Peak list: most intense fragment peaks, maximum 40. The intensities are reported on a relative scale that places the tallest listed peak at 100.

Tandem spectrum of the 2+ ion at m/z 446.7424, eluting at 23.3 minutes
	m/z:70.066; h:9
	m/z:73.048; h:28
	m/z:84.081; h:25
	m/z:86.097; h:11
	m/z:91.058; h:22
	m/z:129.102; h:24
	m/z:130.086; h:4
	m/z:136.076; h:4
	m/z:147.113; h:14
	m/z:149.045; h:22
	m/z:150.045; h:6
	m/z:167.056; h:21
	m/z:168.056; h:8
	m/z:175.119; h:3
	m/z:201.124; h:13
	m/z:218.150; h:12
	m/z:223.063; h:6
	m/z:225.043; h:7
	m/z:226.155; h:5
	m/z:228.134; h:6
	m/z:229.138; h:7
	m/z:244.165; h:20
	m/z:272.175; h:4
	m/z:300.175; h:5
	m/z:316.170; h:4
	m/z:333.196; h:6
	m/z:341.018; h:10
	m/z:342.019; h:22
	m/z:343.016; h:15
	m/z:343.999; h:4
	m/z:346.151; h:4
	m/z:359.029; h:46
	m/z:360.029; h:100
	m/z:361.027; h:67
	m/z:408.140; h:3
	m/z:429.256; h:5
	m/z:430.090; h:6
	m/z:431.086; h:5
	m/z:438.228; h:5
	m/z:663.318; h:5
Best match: YKEDLPK
Confidence: 0.90
Mods: none
Chemical formula: C41H65N9O13
Calculated monoisotopic mass: 891.4702 Da
Precursor mass error: +0.1 ppm
Intensity explained: 20%
Bond coverage: 2 of 6
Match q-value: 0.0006
Ion assignments:
	m/z:70.066; h:9; ann:imm. P
	m/z:73.048; h:28; ann:?
	m/z:84.081; h:25; ann:imm. K-NH3
	m/z:86.097; h:11; ann:imm. L/I
	m/z:91.058; h:22; ann:?
	m/z:129.102; h:24; ann:y1-H2O
	m/z:130.086; h:4; ann:y1-NH3
	m/z:136.076; h:4; ann:imm. Y
	m/z:147.113; h:14; ann:y1
	m/z:149.045; h:22; ann:?
	m/z:150.045; h:6; ann:?
	m/z:167.056; h:21; ann:?
	m/z:168.056; h:8; ann:?
	m/z:175.119; h:3; ann:?
	m/z:201.124; h:13; ann:?
	m/z:218.150; h:12; ann:?
	m/z:223.063; h:6; ann:?
	m/z:225.043; h:7; ann:?
	m/z:226.155; h:5; ann:y2-H2O
	m/z:228.134; h:6; ann:?
	m/z:229.138; h:7; ann:?
	m/z:244.165; h:20; ann:y2
	m/z:272.175; h:4; ann:?
	m/z:300.175; h:5; ann:?
	m/z:316.170; h:4; ann:?
	m/z:333.196; h:6; ann:?
	m/z:341.018; h:10; ann:?
	m/z:342.019; h:22; ann:?
	m/z:343.016; h:15; ann:?
	m/z:343.999; h:4; ann:?
	m/z:346.151; h:4; ann:?
	m/z:359.029; h:46; ann:?
	m/z:360.029; h:100; ann:?
	m/z:361.027; h:67; ann:?
	m/z:408.140; h:3; ann:?
	m/z:429.256; h:5; ann:?
	m/z:430.090; h:6; ann:?
	m/z:431.086; h:5; ann:?
	m/z:438.228; h:5; ann:p-NH3++
	m/z:663.318; h:5; ann:?

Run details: The proteins underwent trypsin digestion. The mass spectrometer used was Q Exactive HF-X, with HCD as the fragmentation method.